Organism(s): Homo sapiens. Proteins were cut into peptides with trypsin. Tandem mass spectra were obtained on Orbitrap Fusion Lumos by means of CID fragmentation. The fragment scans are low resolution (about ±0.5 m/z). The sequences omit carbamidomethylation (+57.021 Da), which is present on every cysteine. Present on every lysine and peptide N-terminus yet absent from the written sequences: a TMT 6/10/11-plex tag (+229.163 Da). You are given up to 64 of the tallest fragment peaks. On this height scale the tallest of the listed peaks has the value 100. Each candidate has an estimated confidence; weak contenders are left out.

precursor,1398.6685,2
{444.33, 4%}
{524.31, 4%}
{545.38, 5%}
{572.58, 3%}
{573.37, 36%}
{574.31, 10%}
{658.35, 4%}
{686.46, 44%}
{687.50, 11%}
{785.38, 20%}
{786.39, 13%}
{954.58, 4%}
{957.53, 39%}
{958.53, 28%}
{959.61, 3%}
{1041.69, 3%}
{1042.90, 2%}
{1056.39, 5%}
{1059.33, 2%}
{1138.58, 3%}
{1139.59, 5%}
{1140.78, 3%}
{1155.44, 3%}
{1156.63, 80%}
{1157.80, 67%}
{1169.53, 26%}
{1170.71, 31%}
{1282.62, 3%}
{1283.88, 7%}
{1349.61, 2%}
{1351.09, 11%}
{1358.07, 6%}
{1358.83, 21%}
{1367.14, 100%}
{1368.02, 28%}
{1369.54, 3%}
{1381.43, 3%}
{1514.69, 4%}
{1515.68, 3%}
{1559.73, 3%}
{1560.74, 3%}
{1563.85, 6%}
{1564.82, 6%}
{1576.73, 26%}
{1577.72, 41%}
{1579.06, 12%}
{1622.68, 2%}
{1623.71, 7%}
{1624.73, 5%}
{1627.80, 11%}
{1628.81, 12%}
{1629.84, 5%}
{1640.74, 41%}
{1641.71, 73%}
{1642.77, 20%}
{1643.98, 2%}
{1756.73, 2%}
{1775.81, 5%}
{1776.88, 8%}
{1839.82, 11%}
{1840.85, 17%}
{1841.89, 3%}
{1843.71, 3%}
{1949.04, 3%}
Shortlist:
- TLEIPGNSDPNM(+15.99)IPDGDFNSYVR | 0.99
PTMs: oxidation on M12
Monoisotopic mass: 2795.3275 Da
Mass error: -1.8 ppm
Residues whose order the peaks leave open: T1-L2, P5-N7, P10-M12, P14-D15, G16-D17, F18-N19, S20-R23
Labelled peaks: 524.31: y4; 785.38: y6; 957.53: y8; 1169.53: y10; 1282.62: y11; 1640.74: y14; 444.33: b2; 573.37: b3; 686.46: b4; 954.58: b7; 1041.69: b8; 1156.63: b9; 1514.69: b12; 1627.80: b13; 1839.82: b15; 1622.68: y14-H2O; 1623.71: y14-NH3; 1138.58: b9-H2O; 1139.59: b9-NH3; 1349.61: b11-H2O; 545.38: a3; 658.35: a4; 574.31: b3 iso1; 687.50: b4 iso1; 786.39: y6 iso1; 958.53: y8 iso1; 1140.78: b9-NH3 iso1; 1157.80: b9 iso1; 1515.68: b12 iso1; 1624.73: y14-NH3 iso1; 1628.81: b13 iso1